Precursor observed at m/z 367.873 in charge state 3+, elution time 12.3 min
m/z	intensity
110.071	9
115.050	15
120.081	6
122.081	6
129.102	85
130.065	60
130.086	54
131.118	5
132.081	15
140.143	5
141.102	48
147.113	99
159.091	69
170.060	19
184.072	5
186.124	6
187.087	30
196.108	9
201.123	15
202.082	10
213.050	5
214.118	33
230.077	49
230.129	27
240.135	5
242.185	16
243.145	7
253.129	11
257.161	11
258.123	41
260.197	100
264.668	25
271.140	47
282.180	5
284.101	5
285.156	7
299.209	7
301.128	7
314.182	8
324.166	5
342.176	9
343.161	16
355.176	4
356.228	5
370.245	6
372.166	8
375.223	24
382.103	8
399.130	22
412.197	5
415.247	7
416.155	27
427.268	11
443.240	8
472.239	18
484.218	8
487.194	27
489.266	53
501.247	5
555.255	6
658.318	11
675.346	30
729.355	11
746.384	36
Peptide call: LK(+114.04)AWNDIK (confidence 99%)
Elemental formula: C50H80N14O14 | Theoretical neutral mass: 1100.5978 Da | Explained intensity: 52% | Backbone bonds with an ion: 6 of 7 | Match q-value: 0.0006 | Source protein: Large ribosomal subunit protein uL4 (Rpl4, Q9D8E6) | Order not shown by the fragments: L1-K2
Annotated peaks:
| m/z | ion |
|---|---|
| 129.102 | y1-H2O |
| 130.086 | y1-NH3 |
| 147.113 | y1 |
| 159.091 | Imm-W |
| 242.185 | y2-H2O |
| 260.197 | y2 |
| 343.161 | internal-NDI |
| 356.228 | b2 |
| 372.166 | internal-AWN |
| 375.223 | y3 |
| 416.155 | internal-WND |
| 427.268 | b3 |
| 472.239 | y4-NH3 |
| 487.194 | internal-AWND |
| 489.266 | y4 |
| 658.318 | y5-NH3 |
| 675.346 | y5 |
| 729.355 | y6-NH3 |
| 746.384 | y6 |

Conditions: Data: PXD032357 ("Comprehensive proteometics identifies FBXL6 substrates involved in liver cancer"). The sample was taken from Mus musculus. Sample details: material: liver tissue; health: hepatocellular carcinoma. The peptides result from digestion with trypsin. Fragment spectra were generated by HCD and measured on Orbitrap Fusion.